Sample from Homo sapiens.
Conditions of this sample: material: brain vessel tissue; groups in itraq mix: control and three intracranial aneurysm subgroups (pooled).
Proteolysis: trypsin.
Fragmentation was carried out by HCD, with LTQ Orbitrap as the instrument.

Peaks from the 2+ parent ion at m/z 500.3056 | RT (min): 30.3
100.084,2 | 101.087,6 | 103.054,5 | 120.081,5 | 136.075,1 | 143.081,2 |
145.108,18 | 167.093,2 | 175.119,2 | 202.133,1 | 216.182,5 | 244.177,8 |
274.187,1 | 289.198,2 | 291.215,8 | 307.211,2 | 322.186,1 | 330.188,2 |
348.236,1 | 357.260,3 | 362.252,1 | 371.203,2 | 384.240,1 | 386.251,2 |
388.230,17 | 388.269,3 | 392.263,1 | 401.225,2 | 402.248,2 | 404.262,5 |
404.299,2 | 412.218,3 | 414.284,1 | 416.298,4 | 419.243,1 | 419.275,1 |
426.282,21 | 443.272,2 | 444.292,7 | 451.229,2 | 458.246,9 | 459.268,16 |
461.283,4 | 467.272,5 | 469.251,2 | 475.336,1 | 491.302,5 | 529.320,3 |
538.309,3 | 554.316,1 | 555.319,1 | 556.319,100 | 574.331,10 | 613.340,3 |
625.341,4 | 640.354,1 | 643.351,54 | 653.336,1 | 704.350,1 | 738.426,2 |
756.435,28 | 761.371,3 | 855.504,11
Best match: (+144.10)-VLSPAD(-18.01)K(+144.10) - strong
PTMs: an iTRAQ 4-plex tag on the N-terminus, dehydration on D6 and an iTRAQ 4-plex tag on K7
Explained intensity: 72%
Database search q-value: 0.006
Protein match: Hemoglobin subunit alpha (HBA1, P69905)
Position in protein: 2-8
Species: Homo sapiens
Assigned peaks: y4 at 556.32, y5 at 643.35, y6 at 756.44, b3-H2O at 426.28, tag ion at 145.11, y2 at 388.23, y3 at 459.27, y1 at 291.22, b1 at 244.18, b3 at 444.29, a1 at 216.18, prec-H2O(2+) at 491.30, a3 at 416.30, y5-H2O at 625.34, b2 at 357.26, y4-H2O at 538.31, y6-H2O at 738.43, y2-NH3 at 371.20, y1-NH3 at 274.19